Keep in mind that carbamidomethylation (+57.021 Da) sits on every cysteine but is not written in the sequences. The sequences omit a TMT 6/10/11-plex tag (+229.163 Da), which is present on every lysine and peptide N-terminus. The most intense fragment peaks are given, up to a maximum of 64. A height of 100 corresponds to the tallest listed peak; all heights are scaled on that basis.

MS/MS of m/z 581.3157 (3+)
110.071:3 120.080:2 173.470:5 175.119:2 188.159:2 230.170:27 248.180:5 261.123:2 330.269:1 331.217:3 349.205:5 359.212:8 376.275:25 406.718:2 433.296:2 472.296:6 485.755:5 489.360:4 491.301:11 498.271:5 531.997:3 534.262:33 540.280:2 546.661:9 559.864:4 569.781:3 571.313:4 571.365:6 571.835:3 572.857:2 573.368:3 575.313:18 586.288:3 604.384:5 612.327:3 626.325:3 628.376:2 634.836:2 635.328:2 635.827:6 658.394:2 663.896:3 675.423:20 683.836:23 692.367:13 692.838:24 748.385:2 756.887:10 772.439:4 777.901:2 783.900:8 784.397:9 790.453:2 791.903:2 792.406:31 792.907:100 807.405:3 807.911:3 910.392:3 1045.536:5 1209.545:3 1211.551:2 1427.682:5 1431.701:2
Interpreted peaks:
mz,ion
376.275,y1
491.301,y2
604.384,y3
675.423,y4
406.718,y5++
485.755,y7++
586.288,y9++
635.827,y10++
692.367,y11++
359.212,b1
472.296,b2
571.365,b3
658.394,b4
772.439,b5
534.262,y8-NH3++
331.217,a1
575.313,precursor-H2O+++
230.170,whole tag
Assignment: ELVSNASDALDK with a sodium ion in place of a proton (+21.982 Da); the site is not settled (confidence 90%)
Protein match: Heat shock protein hsp90-like protein (CTHT_0068330, G0SH15)
Taxon: Chaetomium thermophilum
Measured neutral mass: 1740.925 Da

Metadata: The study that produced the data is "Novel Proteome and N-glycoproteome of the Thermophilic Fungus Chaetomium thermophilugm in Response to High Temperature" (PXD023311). The sample material stems from Thermochaetoides thermophila. Experimental condition: strain: CGMCC 3.17990; material: mycelium; medium: CCM medium; time: 3 days growth; temperature: 30, 50 and 55 °C mixed in one TMT set; fraction: 10. Proteins were digested with trypsin. Mass spectrometer: Q Exactive Plus. Fragmentation method: HCD.